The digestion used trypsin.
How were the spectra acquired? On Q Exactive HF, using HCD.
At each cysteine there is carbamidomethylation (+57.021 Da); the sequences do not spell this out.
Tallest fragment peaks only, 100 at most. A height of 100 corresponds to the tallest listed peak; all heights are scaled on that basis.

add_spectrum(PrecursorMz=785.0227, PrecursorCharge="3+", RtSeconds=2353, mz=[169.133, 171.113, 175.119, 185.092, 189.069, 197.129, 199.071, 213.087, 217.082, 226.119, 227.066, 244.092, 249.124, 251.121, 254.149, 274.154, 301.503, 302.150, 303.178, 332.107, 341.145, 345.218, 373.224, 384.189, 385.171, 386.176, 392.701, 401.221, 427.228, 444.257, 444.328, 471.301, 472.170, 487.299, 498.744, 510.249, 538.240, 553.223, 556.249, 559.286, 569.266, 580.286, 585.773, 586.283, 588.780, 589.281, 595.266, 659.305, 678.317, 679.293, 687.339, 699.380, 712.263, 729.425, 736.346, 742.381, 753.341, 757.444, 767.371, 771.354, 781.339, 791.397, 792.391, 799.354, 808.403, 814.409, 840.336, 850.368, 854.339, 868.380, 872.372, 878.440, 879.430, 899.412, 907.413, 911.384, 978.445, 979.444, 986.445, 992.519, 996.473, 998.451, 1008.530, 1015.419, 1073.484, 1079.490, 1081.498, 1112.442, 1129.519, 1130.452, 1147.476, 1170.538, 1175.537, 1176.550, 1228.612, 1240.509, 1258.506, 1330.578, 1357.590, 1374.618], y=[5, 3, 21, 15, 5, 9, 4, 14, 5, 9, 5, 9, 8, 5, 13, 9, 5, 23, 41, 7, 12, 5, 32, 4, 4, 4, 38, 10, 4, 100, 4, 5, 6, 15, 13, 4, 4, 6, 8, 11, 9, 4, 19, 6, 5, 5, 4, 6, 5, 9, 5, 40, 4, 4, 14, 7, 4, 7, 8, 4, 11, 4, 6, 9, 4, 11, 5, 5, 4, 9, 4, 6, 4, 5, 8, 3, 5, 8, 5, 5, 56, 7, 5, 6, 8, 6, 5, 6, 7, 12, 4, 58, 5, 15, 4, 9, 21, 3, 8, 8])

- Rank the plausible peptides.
  EFAAHGWSEDQVPDPQDPATR (99%)

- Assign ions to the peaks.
  y1	175.119
a2	249.124
internal-SED	332.107
internal-DPQ	341.145
y7-NH3²⁺	384.189
internal-DPAT	385.171
y7²⁺	392.701
y4-NH3	427.228
y4	444.257
y9²⁺	498.744
b5-H2O	538.240
internal-PDPQD	553.223
b5	556.249
y5	559.286
b6-H2O	595.266
b12²⁺	679.293
y6	687.339
y7-NH3	767.371
a7	771.354
b7-H2O	781.339
b7	799.354
b8-H2O	868.380
y8	899.412
y9-H2O	978.445
y9-NH3	979.444
y9	996.473
b9	1015.419
b10-H2O	1112.442
b10	1130.452
b11-H2O	1240.509
b11	1258.506
b12	1357.590

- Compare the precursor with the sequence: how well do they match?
  theoretical_mz=785.0208; error=+2.4 ppm.